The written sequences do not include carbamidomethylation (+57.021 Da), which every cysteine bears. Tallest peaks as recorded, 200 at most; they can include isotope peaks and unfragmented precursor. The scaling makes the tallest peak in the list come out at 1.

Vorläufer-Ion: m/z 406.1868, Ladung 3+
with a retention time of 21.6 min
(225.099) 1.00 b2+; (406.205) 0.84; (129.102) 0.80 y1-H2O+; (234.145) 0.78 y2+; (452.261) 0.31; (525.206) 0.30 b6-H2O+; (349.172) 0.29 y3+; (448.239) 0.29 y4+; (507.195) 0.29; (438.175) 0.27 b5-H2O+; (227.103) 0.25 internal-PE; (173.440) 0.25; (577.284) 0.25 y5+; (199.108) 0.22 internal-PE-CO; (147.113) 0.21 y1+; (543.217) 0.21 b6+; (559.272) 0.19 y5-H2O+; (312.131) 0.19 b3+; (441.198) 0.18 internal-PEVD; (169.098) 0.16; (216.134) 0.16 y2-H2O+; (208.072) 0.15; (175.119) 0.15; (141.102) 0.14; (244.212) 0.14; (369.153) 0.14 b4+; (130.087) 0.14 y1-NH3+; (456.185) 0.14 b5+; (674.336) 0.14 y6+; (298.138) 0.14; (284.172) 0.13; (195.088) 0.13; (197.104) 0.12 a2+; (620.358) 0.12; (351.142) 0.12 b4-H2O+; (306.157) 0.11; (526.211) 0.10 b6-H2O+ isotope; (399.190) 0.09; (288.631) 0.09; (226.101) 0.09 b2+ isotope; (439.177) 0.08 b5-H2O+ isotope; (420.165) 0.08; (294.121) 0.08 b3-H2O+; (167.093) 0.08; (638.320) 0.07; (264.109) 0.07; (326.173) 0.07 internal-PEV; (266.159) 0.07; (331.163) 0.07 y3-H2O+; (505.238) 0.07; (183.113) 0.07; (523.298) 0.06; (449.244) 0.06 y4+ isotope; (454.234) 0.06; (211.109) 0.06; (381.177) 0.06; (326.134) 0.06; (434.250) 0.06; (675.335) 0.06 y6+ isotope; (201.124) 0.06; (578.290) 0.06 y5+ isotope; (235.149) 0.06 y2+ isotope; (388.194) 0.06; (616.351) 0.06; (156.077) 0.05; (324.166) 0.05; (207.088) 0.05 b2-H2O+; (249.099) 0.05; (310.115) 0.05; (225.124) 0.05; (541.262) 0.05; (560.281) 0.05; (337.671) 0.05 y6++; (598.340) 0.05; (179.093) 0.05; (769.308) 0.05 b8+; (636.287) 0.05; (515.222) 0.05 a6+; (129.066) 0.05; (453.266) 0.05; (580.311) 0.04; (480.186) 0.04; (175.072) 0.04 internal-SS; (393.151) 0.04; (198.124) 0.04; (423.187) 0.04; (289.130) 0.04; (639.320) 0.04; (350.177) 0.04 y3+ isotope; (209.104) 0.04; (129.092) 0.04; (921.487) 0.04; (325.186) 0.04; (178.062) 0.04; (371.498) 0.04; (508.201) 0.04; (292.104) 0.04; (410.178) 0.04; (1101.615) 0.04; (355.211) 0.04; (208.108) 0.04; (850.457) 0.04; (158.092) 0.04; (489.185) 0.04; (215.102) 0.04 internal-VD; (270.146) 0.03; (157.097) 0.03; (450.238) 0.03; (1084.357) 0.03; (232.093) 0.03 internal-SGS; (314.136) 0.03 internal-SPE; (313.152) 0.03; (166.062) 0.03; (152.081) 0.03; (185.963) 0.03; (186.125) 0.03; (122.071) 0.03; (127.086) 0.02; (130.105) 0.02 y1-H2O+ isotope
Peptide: SHSGSSPEVDSK, probability 99%
Chemical formula: C48H77N15O22 | Precursor error: +1.5 ppm | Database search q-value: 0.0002 | Source protein: Serine/arginine repetitive matrix protein 2 (Srrm2, Q8BTI8) | Position in protein: 1533-1544 | Protein's organism: Mus musculus | Measured neutral mass: 1215.539 Da

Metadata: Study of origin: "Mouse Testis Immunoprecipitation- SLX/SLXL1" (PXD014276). The sample was obtained from Mus musculus. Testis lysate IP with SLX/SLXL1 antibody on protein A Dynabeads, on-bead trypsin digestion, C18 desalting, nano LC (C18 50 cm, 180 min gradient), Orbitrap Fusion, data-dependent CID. The sample: material: testis lysate; treatment: SLX/SLXL1 antibody immunoprecipitation. Digest: trypsin. Fragmentation by HCD.